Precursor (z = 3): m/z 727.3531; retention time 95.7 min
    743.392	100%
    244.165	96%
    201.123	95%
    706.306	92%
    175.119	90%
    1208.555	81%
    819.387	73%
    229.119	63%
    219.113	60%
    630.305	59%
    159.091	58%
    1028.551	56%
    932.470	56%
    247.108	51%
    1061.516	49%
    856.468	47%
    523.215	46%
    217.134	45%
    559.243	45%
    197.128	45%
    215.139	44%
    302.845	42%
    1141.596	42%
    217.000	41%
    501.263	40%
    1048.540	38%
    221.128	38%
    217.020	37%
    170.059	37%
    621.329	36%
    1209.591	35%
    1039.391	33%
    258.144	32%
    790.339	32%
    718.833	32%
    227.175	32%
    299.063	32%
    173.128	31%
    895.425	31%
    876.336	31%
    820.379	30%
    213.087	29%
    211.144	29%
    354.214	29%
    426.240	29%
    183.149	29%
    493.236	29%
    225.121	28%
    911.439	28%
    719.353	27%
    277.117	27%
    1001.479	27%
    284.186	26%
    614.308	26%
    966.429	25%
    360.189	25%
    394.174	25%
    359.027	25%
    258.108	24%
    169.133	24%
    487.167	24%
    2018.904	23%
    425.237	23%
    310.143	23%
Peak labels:
244.165	y2
501.263	y4
630.305	y5
743.392	y6
856.468	y7
1028.551	y9
229.119	b2
876.336	b7
1039.391	b8
354.214	y3-H2O
201.123	a2
Sequence: DLQEEM(+15.99)NYITAIIEEQPK 99%
PTMs: oxidation on M6 | Chemical formula: C94H150N22O35S | Calculated mass: 2179.0355 Da | Mass error: +0.9 ppm | Bond coverage: 9 of 17 | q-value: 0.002 | Neutral mass: 2179.037 Da

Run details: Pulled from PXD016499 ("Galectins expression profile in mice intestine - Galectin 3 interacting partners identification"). Species of origin: Mus musculus. The sample: strain: C57BL/6; material: jejunum enterocytes. Enzyme used for proteolysis: trypsin. Fragmentation was carried out by HCD.